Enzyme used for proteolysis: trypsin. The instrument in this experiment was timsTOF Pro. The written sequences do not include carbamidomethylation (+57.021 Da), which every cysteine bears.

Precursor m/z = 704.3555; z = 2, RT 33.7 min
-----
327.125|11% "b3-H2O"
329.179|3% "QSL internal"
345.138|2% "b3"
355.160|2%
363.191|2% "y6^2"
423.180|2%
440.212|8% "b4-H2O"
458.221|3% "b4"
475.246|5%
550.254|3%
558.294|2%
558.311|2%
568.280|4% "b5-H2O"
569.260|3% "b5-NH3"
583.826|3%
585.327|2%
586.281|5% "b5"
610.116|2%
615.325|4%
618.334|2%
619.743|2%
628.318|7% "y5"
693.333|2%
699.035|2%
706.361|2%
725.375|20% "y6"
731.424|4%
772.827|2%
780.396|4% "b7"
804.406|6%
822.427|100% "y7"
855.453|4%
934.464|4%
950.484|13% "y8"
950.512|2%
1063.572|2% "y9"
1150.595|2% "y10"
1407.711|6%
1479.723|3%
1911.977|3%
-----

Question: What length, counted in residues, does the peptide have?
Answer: Residues: 12.

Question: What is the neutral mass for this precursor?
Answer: First m/z − 1.00728, then × 2: 1406.696 Da.

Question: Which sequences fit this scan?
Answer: EQSLQPPPPVCR
ID confidence: 0.99

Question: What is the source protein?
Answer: Low-density lipoprotein receptor-related protein 2-like isoform X1 (LOC113079526, A0A6P6NGL9, Carassius auratus), residues 906 to 917; number of other genes with the same peptide: 1.

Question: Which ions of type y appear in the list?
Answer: y5, y6, y7, y8, y9 and y10.